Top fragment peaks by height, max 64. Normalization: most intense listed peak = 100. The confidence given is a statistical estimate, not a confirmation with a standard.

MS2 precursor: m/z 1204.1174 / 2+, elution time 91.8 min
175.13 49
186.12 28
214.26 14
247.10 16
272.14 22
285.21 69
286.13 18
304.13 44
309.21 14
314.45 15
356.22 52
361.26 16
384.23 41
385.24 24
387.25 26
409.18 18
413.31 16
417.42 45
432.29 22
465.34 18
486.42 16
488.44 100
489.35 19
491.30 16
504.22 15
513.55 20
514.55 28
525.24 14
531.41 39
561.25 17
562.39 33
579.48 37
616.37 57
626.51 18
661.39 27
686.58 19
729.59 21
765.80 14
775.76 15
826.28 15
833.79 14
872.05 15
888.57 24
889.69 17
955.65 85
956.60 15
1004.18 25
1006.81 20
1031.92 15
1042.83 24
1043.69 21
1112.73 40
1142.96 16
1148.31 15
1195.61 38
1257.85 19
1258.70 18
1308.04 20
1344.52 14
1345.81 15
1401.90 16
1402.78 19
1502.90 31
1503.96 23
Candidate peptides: {"VANVFFNLTGSNTSPELQAIER": "very strong, 99%"}
Molecular formula: C106H167N29O35 | Error: +1.0 ppm
Interpreted peaks:
- y1+, 175.13
- b3+, 285.21
- y2+, 304.13
- b4+, 384.23
- y3+, 417.42
- y4+, 488.44
- y4+ M+1, 489.35
- b5-NH3+, 514.55
- b5+, 531.41
- y5+, 616.37
- b6-NH3+, 661.39
- y6+, 729.59
- b8-NH3+, 888.57
- b8-NH3+ M+1, 889.69
- y8+, 955.65
- y8+ M+1, 956.60
- b9+, 1006.81
- y9+, 1042.83
- y11+, 1257.85
- y11+ M+1, 1258.70
- y13+, 1401.90
- y14+, 1502.90
- y14+ M+1, 1503.96

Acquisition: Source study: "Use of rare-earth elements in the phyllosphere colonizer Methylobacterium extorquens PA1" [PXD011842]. The biological material was derived from Methylorubrum extorquens PA1. The sample: strain: PA1; material: bacterial cells. Digestion enzyme: trypsin. How were the spectra acquired? On Orbitrap Fusion, using HCD. Fragment m/z values are accurate only to about 0.5.